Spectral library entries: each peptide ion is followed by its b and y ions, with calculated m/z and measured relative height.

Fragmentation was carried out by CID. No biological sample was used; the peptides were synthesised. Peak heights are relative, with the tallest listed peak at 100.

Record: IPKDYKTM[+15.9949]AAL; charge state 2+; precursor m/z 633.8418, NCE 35
-----
211.144 : 2 b2
339.239 : 7 b3
421.212 : 1 y4
454.266 : 6 b4
497.257 : 12 b8++
522.259 : 4 y5
528.773 : 58 y9++
532.776 : 11 b9++
568.294 : 57 b10++
577.300 : 100 y10++
617.329 : 6 b5
650.354 : 3 y6
745.424 : 3 b6
813.417 : 10 y7
846.472 : 2 b7
928.444 : 17 y8
993.507 : 2 b8
1056.539 : 10 y9
-----

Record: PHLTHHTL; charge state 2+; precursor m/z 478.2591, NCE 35
-----
233.150 : 12 y2
235.119 : 76 b2
348.203 : 19 b3
362.188 : 29 b6++
370.208 : 17 y3
412.712 : 100 b7++
429.733 : 28 y7++
449.251 : 6 b4
507.267 : 7 y4
586.310 : 17 b5
608.315 : 21 y5
721.399 : 51 y6
723.369 : 18 b6
858.458 : 2 y7
-----

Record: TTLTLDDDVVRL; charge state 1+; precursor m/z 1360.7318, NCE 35
-----
486.340 : 47 y4
530.318 : 1 b5
601.367 : 72 y5
645.345 : 2 b6
716.394 : 100 y6
760.372 : 1 b7
831.421 : 9 y7
875.399 : 3 b8
944.505 : 6 y8
974.468 : 3 b9
1045.552 : 10 y9
1073.536 : 1 b10
1158.636 : 10 y10
1229.637 : 55 b11
1259.684 : 3 y11
-----

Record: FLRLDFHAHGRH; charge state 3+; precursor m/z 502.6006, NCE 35
-----
156.077 : 12 y1
209.134 : 1 b3++
253.633 : 5 y4++
289.151 : 10 y5++
357.681 : 6 y6++
369.199 : 20 y3
417.261 : 1 b3
431.215 : 100 y7++
465.253 : 16 b7++
506.258 : 5 y4
545.271 : 1 y9++
569.301 : 5 b9++
577.295 : 18 y5
645.372 : 71 b5
675.863 : 6 b11++
792.440 : 7 b6
929.499 : 4 b7
1000.536 : 2 b8
-----

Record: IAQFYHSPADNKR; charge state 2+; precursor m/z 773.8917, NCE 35
-----
303.214 : 3 y2
313.187 : 8 b3
417.257 : 41 y3
424.208 : 3 b7++
460.255 : 6 b4
462.736 : 5 y8++
508.253 : 2 b9++
532.284 : 5 y4
544.268 : 4 y9++
603.321 : 4 y5
617.802 : 19 y10++
623.319 : 8 b5
681.831 : 9 y11++
700.374 : 89 y6
717.350 : 23 y12++
760.378 : 27 b6
787.406 : 86 y7
847.410 : 37 b7
924.465 : 100 y8
1015.500 : 3 b9
1087.528 : 39 y9
1130.526 : 30 b10
1234.596 : 15 y10
1244.569 : 3 b11
1362.655 : 1 y11
1372.664 : 16 b12
-----

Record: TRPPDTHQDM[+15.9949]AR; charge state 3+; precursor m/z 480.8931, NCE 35
-----
258.156 : 2 b2
355.209 : 1 b3
387.172 : 5 y6++
393.191 : 3 y3
403.201 : 6 b7++
437.695 : 100 y7++
467.230 : 5 b8++
508.218 : 5 y4
524.744 : 4 b9++
567.289 : 66 b5
592.262 : 10 y10++
636.277 : 15 y5
668.336 : 2 b6
805.395 : 1 b7
-----

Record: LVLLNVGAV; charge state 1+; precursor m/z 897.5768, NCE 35
-----
439.328 : 4 b4
459.256 : 13 y5
553.371 : 23 b5
572.340 : 8 y6
652.439 : 65 b6
685.424 : 17 y7
709.461 : 19 b7
780.498 : 100 b8
784.493 : 4 y8
-----

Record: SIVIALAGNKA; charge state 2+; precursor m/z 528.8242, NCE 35
-----
201.123 : 7 b2
218.150 : 2 y2
300.192 : 19 b3
332.193 : 3 y3
389.214 : 15 y4
413.276 : 12 b4
428.766 : 10 y9++
460.251 : 10 y5
484.313 : 100 b5
485.308 : 84 y10++
573.336 : 7 y6
597.397 : 56 b6
644.373 : 9 y7
668.434 : 31 b7
725.456 : 3 b8
757.457 : 8 y8
839.499 : 9 b9
856.525 : 11 y9
967.594 : 9 b10
-----

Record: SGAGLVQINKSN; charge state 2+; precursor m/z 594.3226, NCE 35
-----
216.098 : 7 b3
220.093 : 26 y2
273.119 : 7 b4
348.188 : 21 y3
352.190 : 2 y6++
386.203 : 47 b5
401.725 : 5 y7++
458.267 : 12 y8++
462.231 : 81 y4
484.780 : 29 b10++
485.272 : 100 b6
486.777 : 43 y9++
522.296 : 33 y10++
528.296 : 71 b11++
550.807 : 26 y11++
575.315 : 81 y5
613.330 : 24 b7
703.373 : 93 y6
726.414 : 52 b8
802.442 : 95 y7
840.457 : 31 b9
915.526 : 9 y8
968.552 : 72 b10
972.547 : 17 y9
1055.584 : 55 b11
-----

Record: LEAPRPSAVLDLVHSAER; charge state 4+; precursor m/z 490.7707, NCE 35
-----
243.134 : 7 b2
300.148 : 1 y5++
314.171 : 2 b3
406.225 : 2 y7++
520.280 : 1 y9++
549.637 : 22 y15+++
567.325 : 3 b5
573.316 : 100 y16+++
599.290 : 1 y5
616.331 : 21 y17+++
-----

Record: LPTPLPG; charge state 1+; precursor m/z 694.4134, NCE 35
-----
211.144 : 6 b2
286.176 : 3 y3
312.192 : 19 b3
383.229 : 46 y4
409.245 : 19 b4
484.277 : 19 y5
522.329 : 100 b5
581.329 : 9 y6
619.381 : 3 b6
-----